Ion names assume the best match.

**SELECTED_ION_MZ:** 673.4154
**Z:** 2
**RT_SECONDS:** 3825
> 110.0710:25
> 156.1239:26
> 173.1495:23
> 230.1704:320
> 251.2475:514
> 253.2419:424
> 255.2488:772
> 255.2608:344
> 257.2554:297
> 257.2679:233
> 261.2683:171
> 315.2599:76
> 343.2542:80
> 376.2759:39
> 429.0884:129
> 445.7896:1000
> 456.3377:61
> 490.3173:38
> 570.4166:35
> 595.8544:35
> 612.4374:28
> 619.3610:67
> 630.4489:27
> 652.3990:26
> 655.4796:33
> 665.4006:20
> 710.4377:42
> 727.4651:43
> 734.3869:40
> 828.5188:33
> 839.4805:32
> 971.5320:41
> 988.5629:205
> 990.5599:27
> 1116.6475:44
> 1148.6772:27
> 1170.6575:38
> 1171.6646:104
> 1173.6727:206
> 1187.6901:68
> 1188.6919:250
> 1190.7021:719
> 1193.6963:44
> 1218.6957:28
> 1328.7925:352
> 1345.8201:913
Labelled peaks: y1 +K[TMT6plex] (376.2759) | y3 +GG (490.3173) | y4 +E (619.3610) | y5 +D (734.3869) | b1 +[TMT6plex]-I (343.2542) | b2 +L (456.3377) | b3 +R (612.4374) | b4 +D (727.4651) | b4-17 (710.4377) | b5-17 (839.4805) | a1 (315.2599) | precursor (1345.8201) | tag ion (230.1704)
Possible identities: {"[TMT6plex]-ILRDEGGK[TMT6plex]": "90%"}
Modifications: a TMT 6/10/11-plex tag on the N-terminus and a TMT 6/10/11-plex tag on K8
Chemical formula: C53[13C]8H106N14[15N]2O17
Precursor error: +2.3 ppm
Explained intensity: 22%
Bonds covered: 6 of 7
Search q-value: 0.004
Measured neutral mass: 1344.816 Da
Order not shown by the fragments: none

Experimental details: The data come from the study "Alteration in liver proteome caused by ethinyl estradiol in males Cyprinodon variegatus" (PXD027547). Organism: Cyprinodon variegatus. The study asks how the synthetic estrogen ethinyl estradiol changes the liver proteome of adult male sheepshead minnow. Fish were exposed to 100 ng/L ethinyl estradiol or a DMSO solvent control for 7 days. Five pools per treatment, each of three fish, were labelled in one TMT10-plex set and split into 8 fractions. The protease here was trypsin. Data acquired on LTQ Orbitrap Elite.